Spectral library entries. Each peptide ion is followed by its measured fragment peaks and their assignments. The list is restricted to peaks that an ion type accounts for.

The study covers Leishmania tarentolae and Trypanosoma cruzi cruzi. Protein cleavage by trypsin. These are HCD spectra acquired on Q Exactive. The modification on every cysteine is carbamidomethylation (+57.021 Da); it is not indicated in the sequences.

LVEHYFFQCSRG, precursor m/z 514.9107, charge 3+
110.071|32.8 "imm(H)"
120.081|100.0 "imm(F)"
133.043|4.9 "imm(C(cam))"
136.076|27.8 "imm(Y)"
185.165|32.9 "a2"
213.160|6.8 "b2"
249.098|17.0 "EH-18 internal"
267.109|19.1 "EH internal"
273.135|4.3 "HY-28 internal"
301.129|6.5 "HY internal"
319.172|14.9 "y3"
366.177|10.0 "VEH internal"
412.163|6.0 "EHY-18 internal"
430.172|13.6 "EHY internal"
451.267|5.7 "a4"
479.203|46.2 "y4"
479.262|5.9 "b4"
529.239|3.4 "VEHY internal"
590.234|16.1 "y5-17"
607.262|25.0 "y5"
614.328|4.2 "a5"
642.327|8.4 "b5"
754.329|14.0 "y6"
789.392|11.5 "b6"
884.378|5.9 "y7-17"
901.398|12.3 "y7"
1064.459|15.2 "y8"
Reliability: secure, 99%